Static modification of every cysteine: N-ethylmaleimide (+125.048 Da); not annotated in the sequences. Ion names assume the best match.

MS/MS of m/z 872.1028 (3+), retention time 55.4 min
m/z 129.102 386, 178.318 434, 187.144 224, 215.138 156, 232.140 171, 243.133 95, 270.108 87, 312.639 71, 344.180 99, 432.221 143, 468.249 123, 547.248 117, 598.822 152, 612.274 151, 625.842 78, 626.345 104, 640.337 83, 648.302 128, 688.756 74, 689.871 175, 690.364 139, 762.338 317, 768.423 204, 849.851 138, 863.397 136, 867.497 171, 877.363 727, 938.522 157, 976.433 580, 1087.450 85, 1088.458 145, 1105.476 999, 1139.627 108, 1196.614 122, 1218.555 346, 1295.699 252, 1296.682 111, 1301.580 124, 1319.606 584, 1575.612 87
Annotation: 232.14 = y2 +GR, 432.22 = y4 +AE, 547.25 = y5 +D, 648.30 = y6 +T, 762.34 = y7 +N, 877.36 = y8 +D, 976.43 = y9 +V, 1105.48 = y10 +E, 1218.56 = y11 +I, 1319.61 = y12 +T, 768.42 = b8, 867.50 = b9 +V, 938.52 = b10 +A, 1139.63 = b12 +SN, 1196.61 = b13 +G, 598.82 = b13^2, 1295.70 = b14 +V, 1087.45 = y10-H2O, 1088.46 = y10-NH3, 1301.58 = y12-H2O, 689.87 = b15-H2O^2, 690.36 = b15-NH3^2, 187.14 = internal TI-CO, 215.14 = internal TI, 243.13 = internal IE, 270.11 = internal PGD, 344.18 = internal TIE, 468.25 = internal PGDVV
Top candidate: ATKPGDVVVASNGVTIEVDNTDAEGR (0.99)
Molecular formula: C108H180N32O43; Theoretical neutral mass: 2613.2882 Da; Matched intensity: 78%; Neutral mass: 2613.287 Da; Order not fixed by the main ion series: A1-V8, S11-N12, A23-E24, G25-R26

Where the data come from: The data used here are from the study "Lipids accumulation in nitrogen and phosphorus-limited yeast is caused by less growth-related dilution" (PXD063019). The study's record names Yarrowia lipolytica and Rhodotorula toruloides. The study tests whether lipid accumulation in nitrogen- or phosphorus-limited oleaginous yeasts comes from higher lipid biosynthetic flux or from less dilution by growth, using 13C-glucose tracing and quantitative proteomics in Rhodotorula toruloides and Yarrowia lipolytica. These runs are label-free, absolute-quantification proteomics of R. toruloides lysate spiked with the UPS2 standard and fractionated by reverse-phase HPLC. Experimental condition: strain: IFO0880; material: cells; method: label-free data-dependent acquisition, Orbitrap Fusion Lumos. The protein sample was treated with trypsin for digestion. Ions fragmented via HCD.